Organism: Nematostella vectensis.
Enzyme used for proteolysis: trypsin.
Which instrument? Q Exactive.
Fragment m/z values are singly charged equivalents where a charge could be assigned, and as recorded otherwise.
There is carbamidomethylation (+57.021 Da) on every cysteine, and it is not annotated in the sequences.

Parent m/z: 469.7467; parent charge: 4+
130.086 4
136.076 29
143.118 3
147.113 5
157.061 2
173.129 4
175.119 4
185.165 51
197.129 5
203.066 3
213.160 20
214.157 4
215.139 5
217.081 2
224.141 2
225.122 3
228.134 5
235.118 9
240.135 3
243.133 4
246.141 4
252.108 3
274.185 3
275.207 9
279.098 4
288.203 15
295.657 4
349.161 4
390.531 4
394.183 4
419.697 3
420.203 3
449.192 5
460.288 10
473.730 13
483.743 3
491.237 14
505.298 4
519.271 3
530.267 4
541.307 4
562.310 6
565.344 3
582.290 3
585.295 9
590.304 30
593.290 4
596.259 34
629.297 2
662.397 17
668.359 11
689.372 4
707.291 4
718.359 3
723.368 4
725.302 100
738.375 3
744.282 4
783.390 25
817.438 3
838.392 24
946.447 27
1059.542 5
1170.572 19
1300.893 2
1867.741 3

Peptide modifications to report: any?
No, none to report.

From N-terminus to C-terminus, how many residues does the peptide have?
A total of 16 residues.

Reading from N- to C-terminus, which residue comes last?
Lysine [K].

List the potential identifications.
VPHNAAVQIYDYTEKK (confident, 99%)

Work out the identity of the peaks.
130.086: y1-17, 136.076: imm(Y), 147.113: y1, 197.129: b2, 275.207: y2, 295.657: b6^2+, 349.161: int(PHN), 394.183: int(HNAA), 473.730: y7^2+, 491.237: int(PHNAA), 505.298: y4, 519.271: b5, 530.267: y8^2+, 562.310: a6, 585.295: y9-18^2+, 590.304: b6, 668.359: y5, 689.372: b7, 783.390: y6, 817.438: b8, 946.447: y7, 1059.542: y8, 1170.572: y9-17

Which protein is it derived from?
Major vault protein (NEMVEDRAFT_v1g190506, A7SJL4), residues 467 to 482; the same sequence is also encoded elsewhere (other genes: 1).

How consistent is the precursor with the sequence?
Calc. m/z 469.7454, error +2.7 ppm.

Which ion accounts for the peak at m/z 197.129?
m/z 197.129 is labelled b2, which refers to the first 2 residues (VP), charge 1+.

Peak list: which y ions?
y1, y2, y4, y5, y6, y7 and y8.